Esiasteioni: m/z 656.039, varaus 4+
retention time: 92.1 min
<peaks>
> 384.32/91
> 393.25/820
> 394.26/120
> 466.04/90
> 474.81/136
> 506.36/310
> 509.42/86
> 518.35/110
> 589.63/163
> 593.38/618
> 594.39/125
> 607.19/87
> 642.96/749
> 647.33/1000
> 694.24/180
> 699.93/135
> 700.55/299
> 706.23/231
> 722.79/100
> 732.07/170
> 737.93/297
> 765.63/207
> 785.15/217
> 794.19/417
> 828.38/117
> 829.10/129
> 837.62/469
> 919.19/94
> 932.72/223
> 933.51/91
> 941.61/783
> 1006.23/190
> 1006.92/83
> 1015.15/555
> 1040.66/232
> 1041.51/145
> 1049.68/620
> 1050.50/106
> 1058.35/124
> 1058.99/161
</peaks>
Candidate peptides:
- QMHSWDYSGPYHGYDGFSIFAR [very likely]
Modifications: none; Elemental formula: C121H157N31O34S; Monoisotopic mass: 2620.1230 Da; Bond coverage: 8 of 21; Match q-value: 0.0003
Peaks accounted for: y3 at 393.25 | y4 at 506.36 | y5 at 593.38 | y13 2+ at 765.63 | y14 2+ at 794.19 | y15 2+ at 837.62 | y16 2+ at 919.19 | b7 2+ at 474.81 | b8 2+ at 518.35 | b16 2+ at 941.61 | b17 2+ at 1015.15 | b18 2+ at 1058.35 | b18 3+ at 706.23 | b18-H2O 2+ at 1049.68 | b6 or y14-H2O 2+ at 785.15 | y3 isotope at 394.26 | y5 isotope at 594.39

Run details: Enzyme: trypsin. MS2 spectra: CID, acquired on LTQ Orbitrap. The fragment scans are low resolution (about ±0.5 m/z).